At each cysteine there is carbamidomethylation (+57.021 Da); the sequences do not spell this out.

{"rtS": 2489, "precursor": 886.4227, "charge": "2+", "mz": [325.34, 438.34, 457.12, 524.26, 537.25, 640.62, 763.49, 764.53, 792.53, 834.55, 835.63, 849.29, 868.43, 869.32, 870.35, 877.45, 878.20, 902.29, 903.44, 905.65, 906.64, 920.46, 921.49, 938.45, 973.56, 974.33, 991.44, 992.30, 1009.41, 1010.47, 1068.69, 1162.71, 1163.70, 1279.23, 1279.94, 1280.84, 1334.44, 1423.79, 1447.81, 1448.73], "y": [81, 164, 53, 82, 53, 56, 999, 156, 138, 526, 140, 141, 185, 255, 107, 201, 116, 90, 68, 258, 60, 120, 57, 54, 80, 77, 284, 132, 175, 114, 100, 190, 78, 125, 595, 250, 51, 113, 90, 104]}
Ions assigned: 325.34 y3+ +SGR[Label:13C(6)], 438.34 y4+ +I, 537.25 y5+ +V, 763.49 y7+ +PE, 834.55 y8+ +A, 905.65 y9+ +A, 1068.69 y10+ +Y, 1279.94 y12+ +PN, 640.62 y12++, 1423.79 y14+ +GS, 792.53 y15++ +C, 938.45 b9+, 1009.41 b10+ +A, 1334.44 b13+ +PEV, 1447.81 b14+ +I, 849.29 b8-H2O+, 920.46 b9-H2O+, 991.44 b10-H2O+, 877.45 parent-H2O++, 764.53 y7+ isotope, 835.63 y8+ isotope, 906.64 y9+ isotope, 992.30 b10-H2O+ isotope, 1010.47 b10+ isotope, 1280.84 y12+ isotope
Hits: {"TSCGSPNYAAPEVISGR[Label:13C(6)]": 0.99}
Modifications: a heavy SILAC label on R17; Precursor error: +0.3 ppm; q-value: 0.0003; Order not shown by the fragments: T1-S2, G4-S5, P6-N7, P11-E12, S15-R17

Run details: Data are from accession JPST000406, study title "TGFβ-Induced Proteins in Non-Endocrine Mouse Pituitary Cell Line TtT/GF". The sample was sourced from Mus musculus. Digestion of the proteins employed trypsin. These spectra were measured on LTQ Orbitrap. The fragment scans are low resolution (about ±0.5 m/z).